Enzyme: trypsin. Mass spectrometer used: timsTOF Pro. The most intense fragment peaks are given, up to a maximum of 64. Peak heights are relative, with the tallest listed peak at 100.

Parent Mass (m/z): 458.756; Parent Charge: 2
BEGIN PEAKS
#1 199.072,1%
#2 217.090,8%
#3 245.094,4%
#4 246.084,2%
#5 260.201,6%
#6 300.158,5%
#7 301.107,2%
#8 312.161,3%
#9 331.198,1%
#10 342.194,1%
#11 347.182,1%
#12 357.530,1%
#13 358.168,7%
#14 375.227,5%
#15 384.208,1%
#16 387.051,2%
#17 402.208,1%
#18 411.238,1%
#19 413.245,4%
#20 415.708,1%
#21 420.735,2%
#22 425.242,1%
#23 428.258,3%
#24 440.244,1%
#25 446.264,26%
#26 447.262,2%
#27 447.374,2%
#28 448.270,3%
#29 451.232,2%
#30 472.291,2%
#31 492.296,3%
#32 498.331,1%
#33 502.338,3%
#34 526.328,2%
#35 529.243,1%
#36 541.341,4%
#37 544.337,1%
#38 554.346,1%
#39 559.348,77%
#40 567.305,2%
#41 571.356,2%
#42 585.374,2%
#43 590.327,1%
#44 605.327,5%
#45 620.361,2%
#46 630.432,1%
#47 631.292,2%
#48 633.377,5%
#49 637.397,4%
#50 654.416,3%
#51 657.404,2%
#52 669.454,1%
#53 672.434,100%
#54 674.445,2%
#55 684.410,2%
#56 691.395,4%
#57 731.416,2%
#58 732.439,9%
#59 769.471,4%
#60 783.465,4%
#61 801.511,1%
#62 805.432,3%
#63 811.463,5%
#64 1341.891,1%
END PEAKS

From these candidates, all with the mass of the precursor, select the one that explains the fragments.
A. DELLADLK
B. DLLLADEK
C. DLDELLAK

Final answer: A, DELLADLK. Series b and y, matched ions: 6 for A, 1 for B and 0 for C.

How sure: almost certain, 99%
Assigned peaks: y2 (260.201), internal-LAD (300.158), b3 (358.168), y3 (375.227), internal-LLAD (413.245), y4-H2O (428.258), y4 (446.264), y5-H2O (541.341), y5 (559.348), y6-H2O (654.416), y6 (672.434), y7-H2O (783.465)